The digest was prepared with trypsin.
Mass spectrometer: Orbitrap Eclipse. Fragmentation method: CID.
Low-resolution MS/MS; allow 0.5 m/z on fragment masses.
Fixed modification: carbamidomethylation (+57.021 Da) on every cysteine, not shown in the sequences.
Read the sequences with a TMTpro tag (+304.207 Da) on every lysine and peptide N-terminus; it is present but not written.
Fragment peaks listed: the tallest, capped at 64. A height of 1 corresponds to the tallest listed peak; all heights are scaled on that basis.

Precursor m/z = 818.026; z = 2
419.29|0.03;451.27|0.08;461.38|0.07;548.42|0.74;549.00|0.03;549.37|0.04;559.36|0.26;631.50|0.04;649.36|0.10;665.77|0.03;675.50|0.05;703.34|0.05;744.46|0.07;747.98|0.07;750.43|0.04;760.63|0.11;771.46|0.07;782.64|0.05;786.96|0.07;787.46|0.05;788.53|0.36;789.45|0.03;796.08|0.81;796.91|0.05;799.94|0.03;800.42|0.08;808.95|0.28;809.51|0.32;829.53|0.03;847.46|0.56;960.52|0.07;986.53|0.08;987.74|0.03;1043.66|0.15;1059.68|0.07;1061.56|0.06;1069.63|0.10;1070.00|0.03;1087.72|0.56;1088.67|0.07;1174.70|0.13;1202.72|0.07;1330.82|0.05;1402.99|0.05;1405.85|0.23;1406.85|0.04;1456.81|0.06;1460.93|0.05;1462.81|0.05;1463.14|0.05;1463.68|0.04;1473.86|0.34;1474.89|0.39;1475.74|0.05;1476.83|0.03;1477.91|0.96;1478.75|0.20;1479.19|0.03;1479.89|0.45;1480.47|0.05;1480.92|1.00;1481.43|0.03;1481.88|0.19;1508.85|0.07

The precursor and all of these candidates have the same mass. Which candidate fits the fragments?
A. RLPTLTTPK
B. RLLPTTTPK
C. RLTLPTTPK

C, that is, RLTLPTTPK.

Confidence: 99%
Fragment assignments:
451.27  y1
461.38  b1
548.42  y2
649.36  y3
675.50  b3
750.43  y4
771.46  b4-17
788.53  b4
789.45  b4 M+1
808.95  precursor-18(2+)
829.53  y5-18
847.46  y5
960.52  y6
986.53  b6
1043.66  y7-18
1059.68  a7
1061.56  y7
1069.63  b7-18
1087.72  b7
1088.67  b7 M+1
1174.70  y8